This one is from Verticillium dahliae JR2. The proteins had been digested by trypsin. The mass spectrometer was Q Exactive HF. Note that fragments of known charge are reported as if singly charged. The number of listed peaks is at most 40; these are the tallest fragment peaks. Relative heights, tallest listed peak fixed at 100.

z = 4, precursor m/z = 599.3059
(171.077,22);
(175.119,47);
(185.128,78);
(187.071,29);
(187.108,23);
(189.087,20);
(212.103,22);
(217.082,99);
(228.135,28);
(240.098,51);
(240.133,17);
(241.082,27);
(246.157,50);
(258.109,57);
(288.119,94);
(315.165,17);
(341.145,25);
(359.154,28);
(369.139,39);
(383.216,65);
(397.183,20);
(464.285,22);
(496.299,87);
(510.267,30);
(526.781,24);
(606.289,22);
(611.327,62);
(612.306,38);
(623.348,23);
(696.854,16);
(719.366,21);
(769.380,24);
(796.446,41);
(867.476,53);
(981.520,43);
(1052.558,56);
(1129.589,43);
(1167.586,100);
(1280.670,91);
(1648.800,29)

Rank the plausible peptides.
  AITDAASVQEQLDANAK[Carbamidomethyl]DIHAR (probable)

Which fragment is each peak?
ion	m/z
y1	175.119
y2	246.157
y3	383.216
y4	496.299
y5	611.327
y6	796.446
y7	867.476
y8	981.520
y9	1052.558
y9++	526.781
y10	1167.586
y11	1280.670
y13++	769.380
b2	185.128
y14-NH3	1648.800
b7-H2O	612.306
int. DA	187.071
int. SV	187.108
int. TD-CO	189.087
int. TD	217.082
int. VQ	228.135
int. QE-H2O	240.098
int. QE	258.109
int. TDA	288.119
int. SVQ	315.165
int. TDAA	359.154

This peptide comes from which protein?
5-methyltetrahydropteroyltriglutamate--homocysteine S-methyltransferase (BJF96_g7492, A0A2J8FR33), residues 368 to 389.

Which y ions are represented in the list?
y1, y2, y3, y4, y5, y6, y7, y8, y9, y10, y11 and y13.

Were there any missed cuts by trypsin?
Zero missed sites.